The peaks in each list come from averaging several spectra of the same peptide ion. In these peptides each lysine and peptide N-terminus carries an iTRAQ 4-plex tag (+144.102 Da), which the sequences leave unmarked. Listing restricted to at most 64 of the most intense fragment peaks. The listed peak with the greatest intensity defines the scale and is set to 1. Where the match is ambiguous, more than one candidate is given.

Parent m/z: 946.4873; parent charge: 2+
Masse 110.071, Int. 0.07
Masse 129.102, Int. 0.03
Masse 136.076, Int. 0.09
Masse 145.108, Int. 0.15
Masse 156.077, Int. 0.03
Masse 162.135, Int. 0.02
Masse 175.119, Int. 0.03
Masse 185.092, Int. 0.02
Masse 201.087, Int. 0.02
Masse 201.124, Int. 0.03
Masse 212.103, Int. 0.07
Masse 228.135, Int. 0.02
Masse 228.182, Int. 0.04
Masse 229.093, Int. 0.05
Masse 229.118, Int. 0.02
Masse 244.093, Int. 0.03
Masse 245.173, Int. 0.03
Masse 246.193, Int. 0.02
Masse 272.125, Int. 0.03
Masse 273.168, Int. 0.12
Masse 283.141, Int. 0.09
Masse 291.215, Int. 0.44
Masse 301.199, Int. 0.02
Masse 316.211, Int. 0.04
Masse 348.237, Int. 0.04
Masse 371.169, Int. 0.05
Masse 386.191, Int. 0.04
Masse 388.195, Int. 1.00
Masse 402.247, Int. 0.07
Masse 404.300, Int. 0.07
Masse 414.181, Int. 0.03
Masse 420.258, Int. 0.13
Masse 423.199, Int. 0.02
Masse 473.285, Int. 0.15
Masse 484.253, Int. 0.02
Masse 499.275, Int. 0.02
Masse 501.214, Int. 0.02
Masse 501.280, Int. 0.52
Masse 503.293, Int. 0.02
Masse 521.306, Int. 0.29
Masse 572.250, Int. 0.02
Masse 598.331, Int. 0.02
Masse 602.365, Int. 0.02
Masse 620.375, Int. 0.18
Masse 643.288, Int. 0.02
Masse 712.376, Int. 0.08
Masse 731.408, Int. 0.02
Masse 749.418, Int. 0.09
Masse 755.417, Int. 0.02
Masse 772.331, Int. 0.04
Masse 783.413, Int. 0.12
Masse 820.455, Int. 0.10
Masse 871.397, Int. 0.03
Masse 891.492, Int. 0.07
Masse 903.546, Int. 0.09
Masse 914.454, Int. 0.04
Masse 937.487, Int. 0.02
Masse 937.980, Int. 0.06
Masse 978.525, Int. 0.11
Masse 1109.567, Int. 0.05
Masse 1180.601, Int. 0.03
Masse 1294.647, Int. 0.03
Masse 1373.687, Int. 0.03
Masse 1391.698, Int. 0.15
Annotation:
145.108 intact tag
201.087 internal-AE
201.124 internal-VT
212.103 internal-PN
229.118 internal-DL
245.173 a1
272.125 internal-AAE
273.168 b1
283.141 internal-PNA
291.215 y1
371.169 b2-NH3
388.195 b2
402.247 y2-H2O
414.181 internal-PNAM
420.258 y2
473.285 a3
484.253 b3-NH3
501.214 internal-PNAMS
501.280 b3
503.293 y3-H2O
521.306 y3
572.250 internal-PNAMSA
598.331 b4
602.365 y4-H2O
620.375 y4
712.376 b5
731.408 y5-H2O
749.418 y5
755.417 a6
783.413 b6
820.455 y6
891.492 y7
914.454 b7
937.487 parent-H2O 2+
937.980 parent-NH3 2+
978.525 y8
1109.567 y9
1180.601 y10
1294.647 y11
1373.687 y12-H2O
1391.698 y12
Candidate: QDLPNAMSAAEVTEK
Estimated confidence: 0.99
Modifications: only the fixed ones
Share of listed intensity explained: 84%
From protein: ADP-ribosylation factor 1 (ARF1, Q7KQL3)
Position in protein: 128-142
Protein's organism: Plasmodium falciparum

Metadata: Derived from Plasmodium falciparum. Precursor fragmentation: HCD.